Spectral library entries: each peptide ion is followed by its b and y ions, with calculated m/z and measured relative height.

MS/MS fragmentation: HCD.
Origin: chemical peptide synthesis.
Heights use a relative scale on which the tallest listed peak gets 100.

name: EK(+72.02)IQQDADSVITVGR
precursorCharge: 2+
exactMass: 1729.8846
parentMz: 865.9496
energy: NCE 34
peak_list:
  175.119: 21  # y1
  232.140: 49  # y2
  330.166: 100  # b2
  331.209: 18  # y3
  432.257: 69  # y4
  443.250: 31  # b3
  545.341: 37  # y5
  571.309: 4  # b4
  644.409: 10  # y6
  731.441: 67  # y7
  846.468: 34  # y8
  917.505: 65  # y9
  1032.532: 88  # y10
  1160.591: 85  # y11
  1288.649: 96  # y12
  1299.643: 6  # b11
  1401.733: 66  # y13

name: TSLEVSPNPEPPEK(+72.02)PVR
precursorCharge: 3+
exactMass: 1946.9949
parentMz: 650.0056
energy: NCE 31
peak_list:
  175.119: 22  # y1
  186.124: 2  # y3++
  189.087: 8  # b2
  274.187: 1  # y2
  286.182: 2  # y4++
  302.171: 3  # b3
  371.240: 8  # y3
  399.229: 18  # y6++
  431.214: 8  # b4
  447.756: 100  # y7++
  512.277: 2  # y8++
  530.282: 9  # b5
  560.803: 1  # y9++
  571.356: 8  # y4
  617.314: 5  # b6
  617.825: 2  # y10++
  700.399: 3  # y5
  709.867: 2  # y12++
  714.367: 4  # b7
  789.388: 1  # b14++
  797.452: 15  # y6
  828.410: 15  # b8
  894.504: 86  # y7
  1023.547: 2  # y8
  1054.505: 4  # b10
  1120.600: 3  # y9
  1331.695: 1  # y11

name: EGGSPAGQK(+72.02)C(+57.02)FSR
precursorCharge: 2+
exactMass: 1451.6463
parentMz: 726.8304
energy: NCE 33
peak_list:
  175.119: 27  # y1
  187.071: 3  # b2
  244.093: 5  # b3
  477.727: 5  # y7++
  954.446: 100  # y7

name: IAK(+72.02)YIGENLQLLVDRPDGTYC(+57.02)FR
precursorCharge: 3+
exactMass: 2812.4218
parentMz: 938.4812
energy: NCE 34
peak_list:
  175.119: 41  # y1
  185.128: 14  # b2
  385.245: 100  # b3
  548.308: 35  # b4
  718.413: 23  # b6
  749.859: 38  # y12++
  961.499: 56  # b8
  1074.583: 25  # b9

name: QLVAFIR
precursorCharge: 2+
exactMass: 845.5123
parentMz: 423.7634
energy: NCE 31
peak_list:
  175.119: 32  # y1
  242.150: 13  # b2
  253.658: 1  # y4++
  288.203: 17  # y2
  303.192: 4  # y5++
  341.218: 12  # b3
  435.271: 48  # y3
  506.309: 100  # y4
  559.324: 1  # b5
  605.377: 92  # y5
  718.461: 8  # y6

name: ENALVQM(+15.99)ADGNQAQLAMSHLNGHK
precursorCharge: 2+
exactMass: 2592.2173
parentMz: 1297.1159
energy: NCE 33
peak_list:
  244.093: 30  # b2
  315.130: 100  # b3
  341.193: 45  # y3
  428.214: 30  # b4
  527.282: 23  # b5

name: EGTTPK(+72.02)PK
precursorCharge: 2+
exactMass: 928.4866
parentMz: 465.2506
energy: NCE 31
peak_list:
  147.113: 10  # y1
  187.071: 6  # b2
  244.166: 40  # y2
  271.171: 15  # y4++
  288.119: 3  # b3
  321.695: 5  # y5++
  372.219: 1  # y6++
  389.167: 1  # b4
  400.729: 1  # y7++
  444.282: 11  # y3
  486.219: 1  # b5
  541.334: 100  # y4
  642.382: 14  # y5
  686.336: 1  # b6
  743.430: 6  # y6
  800.451: 5  # y7

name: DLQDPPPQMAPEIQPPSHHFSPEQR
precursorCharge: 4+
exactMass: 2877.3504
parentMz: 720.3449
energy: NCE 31
peak_list:
  175.119: 55  # y1
  229.118: 27  # b2
  303.178: 18  # y2
  357.177: 17  # b3
  432.220: 5  # y3
  440.214: 8  # y11+++
  450.720: 9  # y7++
  472.204: 19  # b4
  519.249: 9  # y8++
  569.257: 15  # b5
  595.960: 13  # y15+++
  611.292: 19  # y10++
  616.305: 20  # y5
  659.818: 100  # y11++
  723.847: 8  # y12++
  738.357: 12  # y19+++
  763.362: 24  # b7
  763.373: 24  # y6
  770.708: 26  # y20+++
  803.059: 15  # y21+++
  844.911: 13  # y14++
  859.401: 7  # b23+++
  891.421: 14  # b8
  893.437: 55  # y15++
  900.432: 12  # y7
  928.956: 8  # y16++
  989.970: 7  # b18++
  994.476: 13  # y17++
  1022.461: 7  # b9
  1037.491: 1  # y8
  1093.498: 12  # b10
  1155.558: 7  # y20++
  1318.629: 24  # y11

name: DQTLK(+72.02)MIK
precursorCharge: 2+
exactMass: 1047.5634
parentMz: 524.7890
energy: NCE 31
peak_list:
  147.113: 64  # y1
  244.093: 70  # b2
  260.197: 26  # y2
  345.140: 12  # b3
  352.722: 4  # y5++
  391.237: 44  # y3
  395.194: 4  # b6++
  403.246: 1  # y6++
  458.225: 11  # b4
  591.353: 59  # y4
  658.341: 2  # b5
  704.438: 45  # y5
  789.381: 1  # b6
  805.485: 100  # y6
  902.465: 1  # b7

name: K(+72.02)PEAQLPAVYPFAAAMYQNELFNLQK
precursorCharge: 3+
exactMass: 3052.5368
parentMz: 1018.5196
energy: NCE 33
peak_list:
  147.113: 21  # y1
  275.171: 14  # y2
  298.176: 15  # b2
  325.187: 4  # y5++
  388.255: 12  # y3
  418.729: 5  # b7++
  427.219: 6  # b3
  454.248: 12  # b8++
  498.256: 6  # b4
  502.298: 39  # y4
  503.782: 19  # b9++
  585.314: 18  # b10++
  626.314: 15  # b5
  633.840: 14  # b11++
  649.367: 29  # y5
  707.374: 11  # b12++
  739.398: 64  # b6
  742.893: 15  # b13++
  762.451: 26  # y6
  891.493: 9  # y7
  907.488: 27  # b8
  1005.536: 19  # y8
  1006.557: 93  # b9
  1024.501: 6  # y17++
  1109.554: 10  # y19++
  1133.595: 18  # y9
  1169.620: 100  # b10
  1276.630: 13  # b22++
  1296.658: 34  # y10
  1378.691: 6  # y24++
  1427.699: 19  # y11
  1498.736: 16  # y12
  1569.773: 13  # y13
  1640.810: 7  # y14